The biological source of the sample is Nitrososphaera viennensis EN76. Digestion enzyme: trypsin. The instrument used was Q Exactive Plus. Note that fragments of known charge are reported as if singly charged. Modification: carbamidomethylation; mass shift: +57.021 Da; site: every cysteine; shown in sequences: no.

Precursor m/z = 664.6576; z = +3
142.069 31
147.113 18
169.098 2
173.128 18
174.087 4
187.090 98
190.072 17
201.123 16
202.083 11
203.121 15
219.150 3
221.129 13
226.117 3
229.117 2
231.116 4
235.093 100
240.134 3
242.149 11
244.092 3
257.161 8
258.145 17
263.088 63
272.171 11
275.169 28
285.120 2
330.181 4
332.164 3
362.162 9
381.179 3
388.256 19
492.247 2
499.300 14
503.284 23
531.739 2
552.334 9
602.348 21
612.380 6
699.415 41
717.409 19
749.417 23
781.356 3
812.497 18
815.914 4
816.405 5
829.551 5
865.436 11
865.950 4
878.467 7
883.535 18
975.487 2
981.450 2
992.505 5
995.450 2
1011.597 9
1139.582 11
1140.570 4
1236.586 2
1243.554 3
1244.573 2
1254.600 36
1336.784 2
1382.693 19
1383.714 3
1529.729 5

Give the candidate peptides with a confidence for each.
MMVTFKDFNEFVDLQK - 99%

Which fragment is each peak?
- y1, 147.11
- y2, 275.17
- y3, 388.26
- y4, 503.28
- y5, 602.35
- y6, 749.42
- y7, 878.47
- y8, 992.51
- y9, 1139.58
- y10, 1254.60
- y11, 1382.69
- y13^2, 815.91
- y14^2, 865.44
- b2, 263.09
- b3, 362.16
- b10, 1243.55
- y2-18, 257.16
- y2-17, 258.15
- y8-17, 975.49
- y10-18, 1236.59
- a2, 235.09
- VT-28 internal, 173.13
- VT internal, 201.12
- MV-28 internal, 203.12
- DL internal, 229.12
- MV internal, 231.12
- LQ internal, 242.15
- NE internal, 244.09
- MVT internal, 332.16
- TFKD internal, 492.25

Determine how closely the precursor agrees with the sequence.
Compared with the calculated m/z (664.6584), the error amounts to -1.1 ppm.

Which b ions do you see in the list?
b2, b3 and b10.

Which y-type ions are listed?
y1, y2, y3, y4, y5, y6, y7, y8, y9, y10, y11, y13 and y14.

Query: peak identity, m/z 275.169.
The identity of the m/z 275.169 peak is y2: the last 2 residues (QK), charge 1+.